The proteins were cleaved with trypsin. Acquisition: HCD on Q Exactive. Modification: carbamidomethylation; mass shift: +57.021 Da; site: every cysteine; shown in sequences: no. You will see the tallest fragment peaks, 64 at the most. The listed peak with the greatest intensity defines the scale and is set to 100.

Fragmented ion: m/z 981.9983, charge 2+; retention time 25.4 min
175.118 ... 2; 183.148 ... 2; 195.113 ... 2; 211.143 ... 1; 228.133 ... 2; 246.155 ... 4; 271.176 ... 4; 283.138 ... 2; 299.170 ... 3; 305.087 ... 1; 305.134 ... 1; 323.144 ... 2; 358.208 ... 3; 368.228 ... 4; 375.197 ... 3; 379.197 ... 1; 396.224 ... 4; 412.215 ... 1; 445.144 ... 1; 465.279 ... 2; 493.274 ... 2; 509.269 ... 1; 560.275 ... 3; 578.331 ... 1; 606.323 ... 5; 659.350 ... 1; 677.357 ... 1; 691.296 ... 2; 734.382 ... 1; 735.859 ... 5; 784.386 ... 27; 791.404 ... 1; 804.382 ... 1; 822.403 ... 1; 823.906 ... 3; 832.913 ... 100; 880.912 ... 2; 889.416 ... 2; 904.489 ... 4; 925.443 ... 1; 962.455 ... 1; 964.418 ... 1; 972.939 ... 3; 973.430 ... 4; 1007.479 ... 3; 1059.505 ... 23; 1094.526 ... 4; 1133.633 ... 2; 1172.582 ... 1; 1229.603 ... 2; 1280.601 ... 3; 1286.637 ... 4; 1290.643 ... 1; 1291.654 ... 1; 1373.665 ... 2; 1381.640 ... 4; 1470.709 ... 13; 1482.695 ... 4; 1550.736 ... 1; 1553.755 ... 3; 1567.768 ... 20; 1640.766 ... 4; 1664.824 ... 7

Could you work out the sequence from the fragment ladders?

The uncharged mass of the precursor at m/z 981.9983 (2+) is 1961.982 Da.

y ladder, starting at 19.018 for water plus a proton, read from the C-terminus:
y1 175.118: +156.100 = R
y2 246.155: +71.037 = A
y3 375.197: +129.042 = E
y ion 691.296: +316.099 = a gap of unknown composition
y ion 804.382: +113.086 = L/I
y ion 962.455: +158.073 = a gap, perhaps A + S, or G + T
y ion 1059.505: +97.050 = P
y ion 1172.582: +113.077 = L/I
y ion 1229.603: +57.021 = G
y ion 1286.637: +57.034 = G
y ion 1373.665: +87.028 = S
y ion 1470.709: +97.044 = P
y ion 1567.768: +97.059 = P
y ion 1664.824: +97.056 = P
Last y ion to MH+: 298.17 = a gap of unknown composition

b series, N-terminal end first, starting from the mass of a proton (1.007):
b ion 228.133: +227.126 = a gap, perhaps A + R, or L/I + N, or Q + V
b ion 299.170: +71.037 = A
b ion 396.224: +97.054 = P
b ion 493.274: +97.050 = P
b ion 677.357: +184.083 = a gap, perhaps P + S
b ion 734.382: +57.025 = G
b ion 791.404: +57.022 = G
b ion 904.489: +113.085 = L/I

Putting the steps together: <gap 227.126>APPPSGGLP<gap 158.073>L<gap 316.099>EAR. This is not a full sequence. Leu and Ile weigh the same, so both are written L.

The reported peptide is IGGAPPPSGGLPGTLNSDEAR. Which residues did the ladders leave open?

IGG weighs 227.127, for the gap of 227.126.
GT weighs 158.069, for the gap of 158.073.
NSD weighs 316.102, for the gap of 316.099.
Total: 1961.981 Da calculated, 1961.982 Da from the precursor.

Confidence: 99%
Assignments:
- 175.118: y1
- 183.148: LP-CO internal
- 195.113: PP internal
- 211.143: LP internal
- 228.133: b3
- 246.155: y2
- 271.176: a4
- 283.138: GGAP internal
- 299.170: b4
- 368.228: a5
- 375.197: y3
- 379.197: PPPS internal
- 396.224: b5
- 412.215: PSGGL internal
- 465.279: a6
- 493.274: b6
- 509.269: PPSGGL internal
- 659.350: b8-H2O
- 677.357: b8
- 691.296: y6
- 734.382: b9
- 735.859: y15++
- 784.386: y16++
- 791.404: b10
- 804.382: y7
- 823.906: y17-H2O++
- 832.913: y17++
- 904.489: b11
- 925.443: y20++
- 962.455: y9
- 1059.505: y10
- 1172.582: y11
- 1229.603: y12
- 1286.637: y13
- 1373.665: y14
- 1470.709: y15
- 1550.736: y16-NH3
- 1567.768: y16
- 1664.824: y17